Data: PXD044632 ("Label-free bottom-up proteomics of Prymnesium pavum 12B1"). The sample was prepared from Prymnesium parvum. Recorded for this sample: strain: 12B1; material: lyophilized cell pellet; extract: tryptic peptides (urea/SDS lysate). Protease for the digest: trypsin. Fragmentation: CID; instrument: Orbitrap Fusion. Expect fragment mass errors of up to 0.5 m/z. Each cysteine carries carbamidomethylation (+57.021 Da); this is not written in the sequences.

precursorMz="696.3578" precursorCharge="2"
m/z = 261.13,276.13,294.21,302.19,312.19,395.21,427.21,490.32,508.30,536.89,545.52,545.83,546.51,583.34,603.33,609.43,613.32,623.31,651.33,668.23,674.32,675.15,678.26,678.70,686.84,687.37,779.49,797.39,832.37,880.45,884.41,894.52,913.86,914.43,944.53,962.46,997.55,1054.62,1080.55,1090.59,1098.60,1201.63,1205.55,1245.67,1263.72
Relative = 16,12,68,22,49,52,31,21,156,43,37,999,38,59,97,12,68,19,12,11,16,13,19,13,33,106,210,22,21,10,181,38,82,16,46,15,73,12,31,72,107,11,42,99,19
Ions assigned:
mz,ion
294.21,y2
302.19,b3
395.21,y3
490.32,y4-H2O
508.30,y4
536.89,y9-H2O++
545.83,y9++
603.33,y10++
613.32,b6
687.37,prec-H2O++
779.49,y6
884.41,b8
894.52,y7
997.55,b9
1080.55,b10-H2O
1090.59,y9
1098.60,b10
1205.55,y10
1245.67,b11
Top candidate: SVDPVDRDITFK
Probability: 99%
PTMs: none; Calculated mass: 1390.7092 Da; Protein's organism: Prymnesium parvum